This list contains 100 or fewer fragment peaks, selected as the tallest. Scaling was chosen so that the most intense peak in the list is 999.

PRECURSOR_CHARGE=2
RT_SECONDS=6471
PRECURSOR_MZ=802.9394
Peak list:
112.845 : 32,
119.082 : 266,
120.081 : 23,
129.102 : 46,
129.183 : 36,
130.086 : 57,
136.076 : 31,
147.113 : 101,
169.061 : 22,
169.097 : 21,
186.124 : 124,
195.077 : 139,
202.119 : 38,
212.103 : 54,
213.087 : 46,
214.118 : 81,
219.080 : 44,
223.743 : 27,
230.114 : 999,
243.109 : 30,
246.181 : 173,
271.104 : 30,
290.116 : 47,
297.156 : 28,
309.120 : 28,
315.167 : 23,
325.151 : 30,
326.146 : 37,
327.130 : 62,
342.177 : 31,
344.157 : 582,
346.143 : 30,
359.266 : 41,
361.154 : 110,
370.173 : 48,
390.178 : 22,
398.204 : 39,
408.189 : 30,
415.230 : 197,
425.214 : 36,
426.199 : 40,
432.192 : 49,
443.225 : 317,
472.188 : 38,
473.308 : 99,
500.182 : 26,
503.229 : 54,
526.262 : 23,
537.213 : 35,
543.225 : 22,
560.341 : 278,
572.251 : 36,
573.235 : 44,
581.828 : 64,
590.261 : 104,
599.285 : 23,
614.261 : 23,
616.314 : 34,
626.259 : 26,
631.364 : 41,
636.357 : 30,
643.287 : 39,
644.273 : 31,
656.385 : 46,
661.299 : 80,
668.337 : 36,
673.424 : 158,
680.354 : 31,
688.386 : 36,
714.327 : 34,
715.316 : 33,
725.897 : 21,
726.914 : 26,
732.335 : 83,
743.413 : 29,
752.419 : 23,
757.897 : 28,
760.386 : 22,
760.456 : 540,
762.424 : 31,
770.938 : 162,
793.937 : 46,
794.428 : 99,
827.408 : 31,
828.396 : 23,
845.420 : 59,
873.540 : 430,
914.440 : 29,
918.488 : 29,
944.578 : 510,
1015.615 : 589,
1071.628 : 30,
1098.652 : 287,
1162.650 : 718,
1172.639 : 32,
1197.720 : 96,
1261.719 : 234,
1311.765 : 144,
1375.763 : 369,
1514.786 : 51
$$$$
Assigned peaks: b2 230.114, y11 1162.650, y10 1015.615, b3 344.157, y7 760.456, y9 944.578, y8 873.540, y13 1375.763, b4 443.225, y11-64 1098.652, y5 560.341, y12 1261.719, a4 415.230, y2 246.181, precursor-64^2+ 770.938, y6 673.424, y13-64 1311.765, internal NV-28 186.124, internal NVM[Oxidation] 361.154, b5 590.261, y1 147.113, precursor-17^2+ 794.428, y4 473.308, y12-64 1197.720, b7 732.335, internal NV 214.118, b6 661.299, y11^2+ 581.828, b3-17 327.130, b8 845.420, y1-17 130.086, b2-18 212.103, internal NVM[Oxidation]A 432.192, internal M[Oxidation]AA 290.116, precursor-18^2+ 793.937, y1-18 129.102, b2-17 213.087, y13-64^2+ 656.385, b5-17 573.235, internal M[Oxidation]A 219.080, y12^2+ 631.364, y3 359.266, b4-17 426.199, b6-18 643.287, a2 202.119, b3-18 326.146, y13^2+ 688.386, b4-18 425.214, b5-18 572.251, b7-64 668.337, b7-18 714.327, b7-17 715.316, b8-18 827.408, b6-17 644.273, internal QNV 342.177, internal QN 243.109, b9-18 914.440, y14-18^2+ 743.413, internal ISN-18 297.156, b5-64 526.262, b8-17 828.396, internal ISN 315.167, y14^2+ 752.419
Interpretation: TQNVM[Oxidation]AALSISNIVK - 99%
Mods: oxidation on M5; Calculated mass: 1603.8603 Da; Precursor mass error: +2.4 ppm; Share of listed intensity explained: 86%; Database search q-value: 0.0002; Order not shown by the fragments: none

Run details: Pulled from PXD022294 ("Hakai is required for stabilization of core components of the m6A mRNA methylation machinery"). Source species: Drosophila melanogaster. The enzyme used for digestion was trypsin. Run on Q Exactive Plus, fragmented with HCD.